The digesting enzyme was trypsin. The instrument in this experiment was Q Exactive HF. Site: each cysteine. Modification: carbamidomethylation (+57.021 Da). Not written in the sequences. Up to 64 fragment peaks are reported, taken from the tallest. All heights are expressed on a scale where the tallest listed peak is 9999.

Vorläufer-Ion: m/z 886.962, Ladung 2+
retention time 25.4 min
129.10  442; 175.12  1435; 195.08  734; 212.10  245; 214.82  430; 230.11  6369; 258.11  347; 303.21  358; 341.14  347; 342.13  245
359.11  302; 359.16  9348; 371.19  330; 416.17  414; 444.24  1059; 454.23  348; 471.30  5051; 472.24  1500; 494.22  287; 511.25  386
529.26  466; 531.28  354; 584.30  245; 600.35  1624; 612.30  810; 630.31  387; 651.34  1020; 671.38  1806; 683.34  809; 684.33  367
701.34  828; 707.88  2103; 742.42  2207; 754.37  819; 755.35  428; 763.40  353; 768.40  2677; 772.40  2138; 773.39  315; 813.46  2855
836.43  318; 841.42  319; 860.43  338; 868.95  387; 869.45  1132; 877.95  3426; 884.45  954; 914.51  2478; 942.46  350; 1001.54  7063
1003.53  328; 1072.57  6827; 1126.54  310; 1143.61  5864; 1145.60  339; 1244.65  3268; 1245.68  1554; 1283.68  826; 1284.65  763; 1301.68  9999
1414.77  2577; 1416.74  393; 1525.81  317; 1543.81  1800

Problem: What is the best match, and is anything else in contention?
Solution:
#1 TQEIGTAASTAAAEPAKR | high

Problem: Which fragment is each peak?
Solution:
- 1301.68: y14
- 359.16: b3
- 1001.54: y10
- 1072.57: y11
- 230.11: b2
- 1143.61: y12
- 471.30: y4
- 877.95: parent-H2O²⁺
- 1244.65: y13
- 813.46: y8
- 1414.77: y15
- 914.51: y9
- 742.42: y7
- 772.40: y16²⁺
- 707.88: y15²⁺
- 671.38: y6
- 1543.81: y16
- 600.35: y5
- 472.24: b4
- 175.12: y1
- 444.24: a4
- 651.34: y14²⁺
- 701.34: b7
- 1283.68: y14-H2O
- 754.37: b8-H2O
- 612.30: b6-H2O
- 683.34: b7-H2O
- 1284.65: y14-NH3
- 529.26: b5
- 755.35: b8-NH3
- 630.31: b6
- 511.25: b5-H2O
- 303.21: y2
- 763.40: y16-H2O²⁺
- 942.46: b10-H2O
- 454.23: b4-H2O
- 258.11: int. QE
- 341.14: b3-H2O
- 371.19: int. QEI
- 836.43: y17²⁺
- 1525.81: y16-H2O
- 342.13: b3-NH3
- 212.10: b2-H2O

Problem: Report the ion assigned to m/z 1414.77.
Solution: Identity of m/z 1414.77: y15 - the last 15 residues (IGTAASTAAAEPAKR), charge 1+.

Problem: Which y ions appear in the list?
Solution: y1, y2, y4, y5, y6, y7, y8, y9, y10, y11, y12, y13, y14, y15, y16 and y17.

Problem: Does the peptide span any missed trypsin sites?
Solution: Missed cleavages: 1; C-terminal to K17.